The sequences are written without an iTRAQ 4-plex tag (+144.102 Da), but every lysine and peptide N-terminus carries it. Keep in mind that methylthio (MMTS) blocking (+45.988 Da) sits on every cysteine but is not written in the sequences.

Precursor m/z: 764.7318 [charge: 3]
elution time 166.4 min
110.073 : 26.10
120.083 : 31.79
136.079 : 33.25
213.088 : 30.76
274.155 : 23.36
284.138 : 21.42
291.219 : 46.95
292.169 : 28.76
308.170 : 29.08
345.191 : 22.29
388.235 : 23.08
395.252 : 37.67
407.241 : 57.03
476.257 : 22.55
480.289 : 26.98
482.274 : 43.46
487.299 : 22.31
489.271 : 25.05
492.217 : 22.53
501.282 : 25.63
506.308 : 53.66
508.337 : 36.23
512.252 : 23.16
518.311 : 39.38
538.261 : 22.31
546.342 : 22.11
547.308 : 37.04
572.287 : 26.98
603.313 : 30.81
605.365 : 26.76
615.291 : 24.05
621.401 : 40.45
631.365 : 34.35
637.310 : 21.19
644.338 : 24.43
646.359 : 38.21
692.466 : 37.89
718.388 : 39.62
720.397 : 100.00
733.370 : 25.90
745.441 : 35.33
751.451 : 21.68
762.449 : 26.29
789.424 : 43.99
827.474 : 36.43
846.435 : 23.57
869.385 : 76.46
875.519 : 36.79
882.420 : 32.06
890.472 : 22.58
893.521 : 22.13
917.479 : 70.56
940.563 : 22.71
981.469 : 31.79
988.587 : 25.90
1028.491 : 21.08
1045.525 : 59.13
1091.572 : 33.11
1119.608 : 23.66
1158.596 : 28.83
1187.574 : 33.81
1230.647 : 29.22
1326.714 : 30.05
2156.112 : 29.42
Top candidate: YVVVDCPPAIQGDVVAAVMR
Confidence: confident, 99%
Modified residues: only the fixed ones; Molecular formula: C98[13C]3H166N25[15N]O28S3; Monoisotopic mass: 2291.1598 Da; Error: +6.0 ppm; Cleavages seen: 13 of 19; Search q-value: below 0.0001; Protein match: Cobyrinic acid a,c-diamide synthase (DN052_07785, A0A2W1KPH8); Position in protein: 81-100; Organism: Acidithiobacillus ferrooxidans; Order taken from the database: P8-I10, G12-D13, A17-R20
Identified fragments:
136.079: Imm-Y
274.155: y5++
308.170: b1
407.241: b2
476.257: y4
506.308: b3
547.308: y5
605.365: b4
646.359: y6
720.397: b5
745.441: y7
869.385: b6
917.479: y9
1028.491: y10-NH3
1045.525: y10
1326.714: y13

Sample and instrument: Biological source: Acidithiobacillus ferrooxidans ATCC 53993. Sample conditions: strain: ATCC 53993; material: cells; itraq mix: control (114), adapted to 100 mM CdSO4 (115), 60 min shock in 75 mM CdSO4 (116). Protease for the digest: trypsin. The mass spectrometer was TripleTOF 5600.